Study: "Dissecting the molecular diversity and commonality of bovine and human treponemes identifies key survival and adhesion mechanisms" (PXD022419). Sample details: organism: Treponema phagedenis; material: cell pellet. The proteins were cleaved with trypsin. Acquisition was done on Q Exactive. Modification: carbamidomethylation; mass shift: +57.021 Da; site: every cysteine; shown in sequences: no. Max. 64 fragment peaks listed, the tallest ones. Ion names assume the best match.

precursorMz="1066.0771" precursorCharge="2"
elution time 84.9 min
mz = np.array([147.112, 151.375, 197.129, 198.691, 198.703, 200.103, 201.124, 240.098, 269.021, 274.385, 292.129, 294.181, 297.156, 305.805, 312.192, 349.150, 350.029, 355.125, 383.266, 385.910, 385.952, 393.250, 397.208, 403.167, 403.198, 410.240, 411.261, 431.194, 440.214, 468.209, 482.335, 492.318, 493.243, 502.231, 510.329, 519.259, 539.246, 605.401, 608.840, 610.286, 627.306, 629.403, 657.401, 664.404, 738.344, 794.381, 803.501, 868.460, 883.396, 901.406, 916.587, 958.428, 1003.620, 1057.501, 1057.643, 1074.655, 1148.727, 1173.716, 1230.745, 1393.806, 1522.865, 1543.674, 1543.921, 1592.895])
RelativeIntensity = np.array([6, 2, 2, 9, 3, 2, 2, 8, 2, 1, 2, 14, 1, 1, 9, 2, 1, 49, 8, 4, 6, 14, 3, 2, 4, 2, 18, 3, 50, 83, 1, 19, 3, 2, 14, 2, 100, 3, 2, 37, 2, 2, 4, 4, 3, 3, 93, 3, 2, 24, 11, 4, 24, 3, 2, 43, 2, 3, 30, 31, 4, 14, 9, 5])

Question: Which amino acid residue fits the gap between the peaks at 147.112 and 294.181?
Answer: The spacing comes out at 147.069. That corresponds to phenylalanine (F), residue mass 147.068.

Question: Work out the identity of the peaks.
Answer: {"b5+": 539.246, "y7+": 803.501, "b4+": 468.209, "a4+": 440.214, "b3+": 355.125, "y10+": 1074.655, "b6+": 610.286, "y13+": 1393.806, "y12+": 1230.745, "b8+": 901.406, "y9+": 1003.620, "y4+": 492.318, "internal PTIV": 411.261, "y2+": 294.181, "y3+": 393.250, "internal PTIVV": 510.329, "y8+": 916.587, "internal IPT": 312.192, "b2+": 240.098, "y1+": 147.112, "y15+": 1592.895, "b9+": 958.428, "internal PTIVVF": 657.401, "b10+": 1057.501, "b7+": 738.344, "y11+": 1173.716, "y5+": 605.401, "b8-H2O+": 883.396, "internal QYG": 349.150, "internal QY": 292.129, "internal SI": 201.124, "internal AQ": 200.103}

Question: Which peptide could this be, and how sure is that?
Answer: {"(pyro)-QQDLAAQYGVASIPTIVVFK": "confident, 99%"}

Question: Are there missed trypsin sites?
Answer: There are none.

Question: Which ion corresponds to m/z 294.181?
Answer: At m/z 294.181 the ion is y2+, which denotes the last 2 residues (FK), charge 1+.